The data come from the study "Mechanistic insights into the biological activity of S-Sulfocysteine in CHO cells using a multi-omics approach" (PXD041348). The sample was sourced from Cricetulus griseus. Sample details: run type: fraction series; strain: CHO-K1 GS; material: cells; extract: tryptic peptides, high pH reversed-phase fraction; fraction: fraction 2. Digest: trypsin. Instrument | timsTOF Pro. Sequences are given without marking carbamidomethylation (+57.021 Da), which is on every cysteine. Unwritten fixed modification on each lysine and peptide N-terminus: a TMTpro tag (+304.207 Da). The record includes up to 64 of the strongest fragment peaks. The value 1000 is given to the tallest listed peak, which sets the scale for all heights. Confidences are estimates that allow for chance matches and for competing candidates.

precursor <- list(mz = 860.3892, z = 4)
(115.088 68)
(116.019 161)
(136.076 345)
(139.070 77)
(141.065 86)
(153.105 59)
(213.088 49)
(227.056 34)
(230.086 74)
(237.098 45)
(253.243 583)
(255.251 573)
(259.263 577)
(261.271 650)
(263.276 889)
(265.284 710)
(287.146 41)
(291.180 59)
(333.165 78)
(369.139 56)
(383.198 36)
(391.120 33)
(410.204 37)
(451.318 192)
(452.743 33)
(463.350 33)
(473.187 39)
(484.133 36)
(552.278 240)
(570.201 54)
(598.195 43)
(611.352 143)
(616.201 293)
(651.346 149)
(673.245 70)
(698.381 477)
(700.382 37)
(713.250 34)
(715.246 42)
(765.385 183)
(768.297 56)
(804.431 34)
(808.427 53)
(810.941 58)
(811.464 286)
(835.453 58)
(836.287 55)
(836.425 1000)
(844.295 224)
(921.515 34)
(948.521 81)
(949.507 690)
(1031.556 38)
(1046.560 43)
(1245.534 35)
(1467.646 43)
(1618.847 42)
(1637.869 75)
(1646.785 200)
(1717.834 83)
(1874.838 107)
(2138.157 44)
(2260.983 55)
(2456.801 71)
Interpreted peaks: 836.425 [b5] | 949.507 [b6] | 698.381 [y3] | 136.076 [immonium Y] | 616.201 [int. PDQCD] | 811.464 [y4] | 552.278 [b2] | 451.318 [y1] | 765.385 [b4] | 651.346 [b3] | 611.352 [y2] | 1874.838 [y13] | 808.427 [a5] | 1046.560 [b7] | 1031.556 [y6] | 1245.534 [y18++] | 713.250 [int. PDQCDP] | 921.515 [a6]
Interpretation: SCVNAIPDQCDPMPCNEDGYLSCK
Confidence: 99%
Molecular formula: C129[13C]14H226N34[15N]4O49S5 | Explained intensity: 40% | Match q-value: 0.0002 | Neutral mass: 3437.528 Da | Order taken from the database: S1-C2, D8-D11, P12-D18, G19-Y20